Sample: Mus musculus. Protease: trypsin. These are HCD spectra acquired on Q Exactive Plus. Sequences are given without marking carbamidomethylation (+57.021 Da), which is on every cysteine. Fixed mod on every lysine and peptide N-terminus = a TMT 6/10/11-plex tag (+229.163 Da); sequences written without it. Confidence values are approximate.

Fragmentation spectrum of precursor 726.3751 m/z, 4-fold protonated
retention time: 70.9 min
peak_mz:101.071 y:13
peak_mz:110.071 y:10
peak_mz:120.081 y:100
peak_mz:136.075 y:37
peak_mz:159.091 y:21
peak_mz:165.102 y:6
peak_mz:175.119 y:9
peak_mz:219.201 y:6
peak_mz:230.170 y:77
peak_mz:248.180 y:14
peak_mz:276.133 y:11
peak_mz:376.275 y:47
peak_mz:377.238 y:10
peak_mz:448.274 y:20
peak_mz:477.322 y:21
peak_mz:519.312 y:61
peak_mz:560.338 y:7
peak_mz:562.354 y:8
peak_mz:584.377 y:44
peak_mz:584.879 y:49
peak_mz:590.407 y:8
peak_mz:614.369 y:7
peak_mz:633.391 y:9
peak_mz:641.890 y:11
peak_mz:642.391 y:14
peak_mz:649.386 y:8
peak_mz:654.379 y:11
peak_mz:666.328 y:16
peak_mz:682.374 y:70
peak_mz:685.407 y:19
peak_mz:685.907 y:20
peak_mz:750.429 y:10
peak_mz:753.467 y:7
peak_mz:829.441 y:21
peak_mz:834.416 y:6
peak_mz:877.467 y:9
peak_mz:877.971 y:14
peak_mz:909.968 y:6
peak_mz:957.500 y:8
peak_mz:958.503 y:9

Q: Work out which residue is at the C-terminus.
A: It is lysine (K).

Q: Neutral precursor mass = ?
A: Multiplying (m/z − 1.00728) by 4 gives a neutral mass of 2901.471 Da.

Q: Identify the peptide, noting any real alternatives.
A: FAAYFQQGDM[+15.9949]ESN[+0.9840]GKYITK
Assignment confidence: near certain

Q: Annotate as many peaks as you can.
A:
101.071 → Imm-Q
120.081 → Imm-F
136.075 → Imm-Y
230.170 → tag ion
276.133 → int(FQ)
376.275 → y1
377.238 → b1
448.274 → b2
477.322 → y2
519.312 → b3
584.377 → y6^2+
584.879 → y6^2+ isotope
590.407 → y3
641.890 → y7^2+
642.391 → y7^2+ isotope
654.379 → a4
682.374 → b4
685.407 → y8^2+
685.907 → y8^2+ isotope
753.467 → y4
829.441 → b5
957.500 → b6
958.503 → b6 isotope

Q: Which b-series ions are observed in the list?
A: b1, b2, b3, b4, b5 and b6.

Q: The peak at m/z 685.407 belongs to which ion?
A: m/z 685.407 corresponds to y8^2+, i.e. the last 8 residues (SNGKYITK), charge 2+.